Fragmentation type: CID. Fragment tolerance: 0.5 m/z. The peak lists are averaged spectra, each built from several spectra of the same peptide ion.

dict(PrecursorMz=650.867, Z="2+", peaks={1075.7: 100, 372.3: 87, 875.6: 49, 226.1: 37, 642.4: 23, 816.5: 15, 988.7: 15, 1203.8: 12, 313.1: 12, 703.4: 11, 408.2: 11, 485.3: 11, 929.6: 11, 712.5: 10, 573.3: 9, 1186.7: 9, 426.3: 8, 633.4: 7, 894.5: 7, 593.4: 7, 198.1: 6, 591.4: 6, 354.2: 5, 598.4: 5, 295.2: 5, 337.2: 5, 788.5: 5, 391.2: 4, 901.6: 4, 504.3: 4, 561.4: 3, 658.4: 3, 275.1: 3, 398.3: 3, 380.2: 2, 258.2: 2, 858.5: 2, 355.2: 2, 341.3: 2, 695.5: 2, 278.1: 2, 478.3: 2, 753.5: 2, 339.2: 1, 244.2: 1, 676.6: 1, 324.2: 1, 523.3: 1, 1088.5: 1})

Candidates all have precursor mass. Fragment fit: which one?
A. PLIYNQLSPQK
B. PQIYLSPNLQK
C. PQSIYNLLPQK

C
Matched b and y ion counts: 5 for A, 5 for B and 15 for C.

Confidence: very high, 99%
Labelled peaks: 198.1: a2; 226.1: b2; 258.2: y2-NH3; 275.1: y2; 295.2: b3-H2O; 313.1: b3; 354.2: y3-H2O; 372.3: y3; 398.3: a4; 408.2: b4-H2O; 426.3: b4; 485.3: y4; 561.4: a5; 593.4: y10-H2O(2+); 598.4: y5; 695.5: y6-NH3; 703.4: b6; 712.5: y6; 788.5: a7; 816.5: b7; 858.5: y7-NH3; 875.6: y7; 901.6: a8; 929.6: b8; 988.7: y8; 1075.7: y9; 1186.7: y10-NH3; 1203.8: y10